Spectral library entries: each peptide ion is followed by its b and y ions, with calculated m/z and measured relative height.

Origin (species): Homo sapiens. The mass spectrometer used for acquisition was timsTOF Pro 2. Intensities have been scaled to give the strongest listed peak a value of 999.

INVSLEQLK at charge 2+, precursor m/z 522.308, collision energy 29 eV
260.197,371 y2;
327.203,278 b3;
630.382,324 y5;
717.414,417 y6;
816.483,999 y7;
897.504,330 b8;
930.525,443 y8

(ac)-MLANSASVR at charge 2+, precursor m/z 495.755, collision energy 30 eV
274.187,55 y2;
287.142,172 b2;
358.180,53 b3;
361.219,65 y3;
432.257,194 y4;
519.289,427 y5;
559.254,48 b5;
633.331,782 y6;
704.369,999 y7;
817.453,288 y8

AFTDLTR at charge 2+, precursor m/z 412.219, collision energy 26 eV
389.251,244 y3;
435.187,285 b4;
504.278,344 y4;
548.271,172 b5;
605.325,999 y5;
649.319,253 b6;
752.394,181 y6

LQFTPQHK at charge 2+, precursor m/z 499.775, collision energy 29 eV
242.150,112 b2;
284.172,112 y2;
389.218,78 b3;
490.266,65 b4;
509.283,394 y4;
587.319,38 b5;
610.331,280 y5;
757.399,999 y6;
852.436,78 b7;
885.458,260 y7

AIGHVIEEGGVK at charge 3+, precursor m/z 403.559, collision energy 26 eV
246.181,145 y2;
303.203,211 y3;
360.224,214 y4;
379.209,287 b4;
478.277,56 b5;
484.264,173 y9++;
489.267,473 y5;
512.775,234 y10++;
569.317,249 y11++;
591.361,239 b6;
618.309,557 y6;
731.393,999 y7;
830.462,488 y8;
963.489,104 b10;
1024.542,249 y10